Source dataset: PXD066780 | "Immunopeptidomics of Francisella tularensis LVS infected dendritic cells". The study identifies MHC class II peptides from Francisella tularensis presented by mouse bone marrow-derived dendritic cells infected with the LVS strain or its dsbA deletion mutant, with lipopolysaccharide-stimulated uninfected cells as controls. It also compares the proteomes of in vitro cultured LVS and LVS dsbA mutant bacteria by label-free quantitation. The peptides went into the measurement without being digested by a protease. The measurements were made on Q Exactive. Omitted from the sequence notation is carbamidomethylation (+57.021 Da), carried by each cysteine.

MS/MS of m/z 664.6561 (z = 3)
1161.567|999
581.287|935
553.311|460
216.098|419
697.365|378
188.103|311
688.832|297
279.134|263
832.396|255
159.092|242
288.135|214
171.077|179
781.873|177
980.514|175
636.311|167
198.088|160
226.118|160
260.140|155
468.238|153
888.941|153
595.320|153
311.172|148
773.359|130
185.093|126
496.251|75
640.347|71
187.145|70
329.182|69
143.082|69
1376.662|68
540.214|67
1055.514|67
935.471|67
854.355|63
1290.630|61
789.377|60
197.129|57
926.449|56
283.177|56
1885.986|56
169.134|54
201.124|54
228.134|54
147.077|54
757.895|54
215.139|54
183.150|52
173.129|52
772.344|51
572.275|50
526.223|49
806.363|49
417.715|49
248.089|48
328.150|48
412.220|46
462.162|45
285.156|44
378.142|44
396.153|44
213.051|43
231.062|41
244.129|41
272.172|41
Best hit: NTLTWSQPETHGSPPSPR [firm, 99%]
Modifications: none | Formula: C86H130N26O29 | Calculated monoisotopic mass: 1990.9497 Da | Mass error: -1.6 ppm | Explained intensity: 74% | Bonds covered: 11 of 17 | From protein: Rab9 effector protein with kelch motifs (Rabepk, Q8VCH5) | Position in protein: 184-201 | Organism: Mus musculus | Residues the ladder does not order: N1-T2, S6-Q7, P8-E9, P14-S16, P17-R18
Peak assignments: 159.092 imm. W, 185.093 internal-SP, 187.145 internal-TL-CO, 188.103 a2, 197.129 internal-TL-H2O, 198.088 b2-H2O, 215.139 internal-TL, 216.098 b2, 226.118 internal-QP, 260.140 internal-TW-CO, 272.172 y2, 288.135 internal-TW, 311.172 b3-H2O, 328.150 internal-PET, 329.182 b3, 412.220 b4-H2O, 417.715 y8²⁺, 468.238 y9²⁺, 553.311 y5, 581.287 y11²⁺, 636.311 y12-H2O²⁺, 640.347 y6, 688.832 y13²⁺, 697.365 y7, 773.359 y14-NH3²⁺, 781.873 y14²⁺, 832.396 y15²⁺, 888.941 y16²⁺, 935.471 y9, 1161.567 y11, 1376.662 y13